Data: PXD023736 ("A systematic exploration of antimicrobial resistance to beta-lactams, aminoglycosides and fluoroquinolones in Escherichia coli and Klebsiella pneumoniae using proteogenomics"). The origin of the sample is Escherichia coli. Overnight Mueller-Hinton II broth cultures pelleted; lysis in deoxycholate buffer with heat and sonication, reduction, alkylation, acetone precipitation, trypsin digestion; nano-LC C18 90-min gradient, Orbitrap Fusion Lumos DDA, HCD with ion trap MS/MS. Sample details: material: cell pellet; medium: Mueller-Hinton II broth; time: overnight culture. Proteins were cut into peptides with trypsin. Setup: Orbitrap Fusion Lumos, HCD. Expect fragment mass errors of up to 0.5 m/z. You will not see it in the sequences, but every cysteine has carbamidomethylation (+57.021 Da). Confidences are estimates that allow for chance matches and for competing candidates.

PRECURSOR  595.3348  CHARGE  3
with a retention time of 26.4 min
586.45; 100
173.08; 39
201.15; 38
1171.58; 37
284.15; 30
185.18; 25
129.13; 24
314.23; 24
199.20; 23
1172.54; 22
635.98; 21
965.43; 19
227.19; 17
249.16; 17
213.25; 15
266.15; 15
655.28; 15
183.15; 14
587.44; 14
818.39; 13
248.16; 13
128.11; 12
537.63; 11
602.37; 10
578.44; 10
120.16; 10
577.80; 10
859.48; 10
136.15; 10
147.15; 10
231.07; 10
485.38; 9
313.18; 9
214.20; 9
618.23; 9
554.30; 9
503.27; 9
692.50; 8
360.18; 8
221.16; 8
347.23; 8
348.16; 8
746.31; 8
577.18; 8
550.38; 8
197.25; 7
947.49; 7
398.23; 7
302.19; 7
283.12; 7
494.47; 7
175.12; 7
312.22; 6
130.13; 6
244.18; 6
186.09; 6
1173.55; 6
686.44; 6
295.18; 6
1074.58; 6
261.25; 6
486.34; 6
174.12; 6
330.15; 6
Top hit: VTTVLVPSQLQDKNNK
Reliability: 99%
Modifications: none | Precursor mass error: -0.8 ppm | Intensity explained: 50% | Backbone bonds with an ion: 12 of 15 | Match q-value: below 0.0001 | Source protein: Lipopolysaccharide export system protein LptA (lptA, P0ADV3) | Protein's organism: Escherichia coli
Fragment annotation: 586.45 is y10++ | 173.08 is a2 | 201.15 is b2 | 1171.58 is y10 | 284.15 is b3-H2O | 129.13 is y1-H2O | 1172.54 is y10 isotope | 635.98 is y11++ | 183.15 is b2-H2O | 537.63 is y9++ | 859.48 is y7 | 147.15 is y1 | 485.38 is y4-H2O or y8-H2O++ | 618.23 is y5 | 503.27 is y4 | 692.50 is y12++ or b7-H2O | 746.31 is y6 | 302.19 is b3 | 494.47 is y8++ | 244.18 is y2-NH3 | 1074.58 is y9 | 261.25 is y2 | 330.15 is y8+++